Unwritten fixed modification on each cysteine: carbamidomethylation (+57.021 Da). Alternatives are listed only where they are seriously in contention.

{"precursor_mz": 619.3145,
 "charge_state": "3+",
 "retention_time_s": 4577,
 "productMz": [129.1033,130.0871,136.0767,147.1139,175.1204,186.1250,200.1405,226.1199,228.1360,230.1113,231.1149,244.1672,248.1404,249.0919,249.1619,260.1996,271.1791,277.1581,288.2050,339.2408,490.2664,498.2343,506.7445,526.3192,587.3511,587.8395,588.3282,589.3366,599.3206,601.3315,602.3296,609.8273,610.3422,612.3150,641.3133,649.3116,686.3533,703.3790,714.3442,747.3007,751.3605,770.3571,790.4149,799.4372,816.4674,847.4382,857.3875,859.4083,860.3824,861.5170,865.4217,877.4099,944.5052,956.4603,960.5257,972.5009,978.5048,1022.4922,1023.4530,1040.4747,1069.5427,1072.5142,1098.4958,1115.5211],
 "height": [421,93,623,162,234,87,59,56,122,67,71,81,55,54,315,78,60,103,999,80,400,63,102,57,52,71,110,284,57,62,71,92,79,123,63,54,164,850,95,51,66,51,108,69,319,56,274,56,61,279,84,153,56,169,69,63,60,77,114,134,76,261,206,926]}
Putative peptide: LYDKEGNGYINVSDLR [very high, 99%]
PTMs: none
Molecular formula: C81H126N22O28
Precursor error: +5.6 ppm
Intensity explained: 49%
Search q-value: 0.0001
Order taken from the database: L1-Y2, D3-G8, S13-D14
Peak annotations: imm(Y) (136.0767), y1 (175.1204), int(IN-CO) (200.1405), int(IN) (228.1360), a2 (249.1619), y2-NH3 (271.1791), b2 (277.1581), y2 (288.2050), y4 (490.2664), y5 (589.3366), y6-NH3 (686.3533), y6 (703.3790), y7-NH3 (799.4372), y7 (816.4674), b8-H2O (859.4083), b8-NH3 (860.3824), b8 (877.4099), b9-NH3 (1023.4530), b9 (1040.4747)

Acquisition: The study covers Ixodes scapularis and Oryctolagus cuniculus. Experimental condition: extract: urea protein extract, trypsin digest. Digest: trypsin. These spectra were measured on Q Exactive HF.